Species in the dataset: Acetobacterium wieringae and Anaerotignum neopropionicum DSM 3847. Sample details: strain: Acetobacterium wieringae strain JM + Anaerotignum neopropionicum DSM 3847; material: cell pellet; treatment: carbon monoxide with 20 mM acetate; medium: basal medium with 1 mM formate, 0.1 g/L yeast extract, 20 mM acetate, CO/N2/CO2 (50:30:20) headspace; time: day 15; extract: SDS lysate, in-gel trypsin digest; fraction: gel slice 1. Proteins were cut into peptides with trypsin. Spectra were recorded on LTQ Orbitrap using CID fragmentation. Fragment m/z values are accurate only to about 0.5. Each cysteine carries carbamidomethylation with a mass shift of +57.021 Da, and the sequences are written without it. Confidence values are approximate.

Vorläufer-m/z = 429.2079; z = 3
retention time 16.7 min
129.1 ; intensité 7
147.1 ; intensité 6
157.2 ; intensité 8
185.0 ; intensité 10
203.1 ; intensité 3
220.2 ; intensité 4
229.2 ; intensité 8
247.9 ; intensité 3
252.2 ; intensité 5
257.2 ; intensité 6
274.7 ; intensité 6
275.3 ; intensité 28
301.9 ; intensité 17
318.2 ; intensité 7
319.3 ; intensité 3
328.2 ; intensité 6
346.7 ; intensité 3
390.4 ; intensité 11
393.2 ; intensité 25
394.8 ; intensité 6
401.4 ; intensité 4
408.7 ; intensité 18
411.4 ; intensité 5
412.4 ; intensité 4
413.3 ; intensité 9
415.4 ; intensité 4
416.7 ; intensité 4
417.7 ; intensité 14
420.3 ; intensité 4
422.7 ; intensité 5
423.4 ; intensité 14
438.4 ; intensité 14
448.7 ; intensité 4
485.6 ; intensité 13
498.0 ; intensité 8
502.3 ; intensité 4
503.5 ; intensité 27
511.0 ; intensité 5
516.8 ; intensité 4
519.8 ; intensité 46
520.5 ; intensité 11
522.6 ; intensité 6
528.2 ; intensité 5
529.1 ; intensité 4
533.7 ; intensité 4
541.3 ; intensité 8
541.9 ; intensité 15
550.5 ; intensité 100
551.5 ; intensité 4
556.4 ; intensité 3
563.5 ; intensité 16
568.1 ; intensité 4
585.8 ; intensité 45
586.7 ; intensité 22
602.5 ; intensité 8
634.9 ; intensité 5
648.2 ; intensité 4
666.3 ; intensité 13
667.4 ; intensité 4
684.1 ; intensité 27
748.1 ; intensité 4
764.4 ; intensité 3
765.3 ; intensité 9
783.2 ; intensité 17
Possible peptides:
  CSYSGEVLDKK - secure, 99%
PTMs: only the fixed ones; Theoretical neutral mass: 1284.6020 Da; Observed mass: 1284.602 Da; Specificity: one end was not made by the enzyme; Order taken from the database: G5-E6
Fragment ions: 147.1 [y1] | 220.2 [a2] | 275.3 [y2] | 301.9 [y5++] | 390.4 [y3] | 393.2 [b3-H2O] | 394.8 [y7++] | 423.4 [precursor-H2O+++] | 438.4 [y8++] | 503.5 [y4] | 519.8 [y9++] | 563.5 [y10++] | 602.5 [y5] | 666.3 [b6-H2O] | 667.4 [b6-H2O iso1] | 765.3 [b7-H2O] | 783.2 [b7]